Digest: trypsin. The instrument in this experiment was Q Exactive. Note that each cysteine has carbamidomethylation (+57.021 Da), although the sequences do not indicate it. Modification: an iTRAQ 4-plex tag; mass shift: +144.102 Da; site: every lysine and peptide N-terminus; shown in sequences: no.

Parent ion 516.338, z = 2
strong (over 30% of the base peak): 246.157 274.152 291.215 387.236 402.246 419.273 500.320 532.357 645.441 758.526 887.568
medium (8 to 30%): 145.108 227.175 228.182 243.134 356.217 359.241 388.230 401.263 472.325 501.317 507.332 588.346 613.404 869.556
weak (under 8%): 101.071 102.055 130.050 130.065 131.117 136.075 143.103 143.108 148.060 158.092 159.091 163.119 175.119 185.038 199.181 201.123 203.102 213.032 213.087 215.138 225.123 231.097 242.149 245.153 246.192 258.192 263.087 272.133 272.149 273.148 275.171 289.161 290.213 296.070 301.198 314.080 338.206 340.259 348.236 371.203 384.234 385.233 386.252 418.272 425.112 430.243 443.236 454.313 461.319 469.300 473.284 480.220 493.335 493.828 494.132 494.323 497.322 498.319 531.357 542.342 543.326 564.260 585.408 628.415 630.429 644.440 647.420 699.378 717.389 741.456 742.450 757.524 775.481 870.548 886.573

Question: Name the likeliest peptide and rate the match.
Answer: ELILAGK, probability 95%

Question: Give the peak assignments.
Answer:
291.215  y1
348.236  y2
419.273  y3
532.357  y4
645.441  y5
758.526  y6
274.152  b1
387.236  b2
500.320  b3
613.404  b4
741.456  b6
401.263  y3-H2O
402.246  y3-NH3
628.415  y5-NH3
246.157  a1
359.241  a2
472.325  a3
585.408  a4
507.332  prec-H2O^2
199.181  int LI-CO
227.175  int LI
242.149  int LAG
340.259  int LIL
102.055  E immonium
145.108  whole tag

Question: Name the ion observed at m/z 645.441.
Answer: The ion y5 gives the peak at m/z 645.441; it corresponds to the last 5 residues (ILAGK), charge 1+.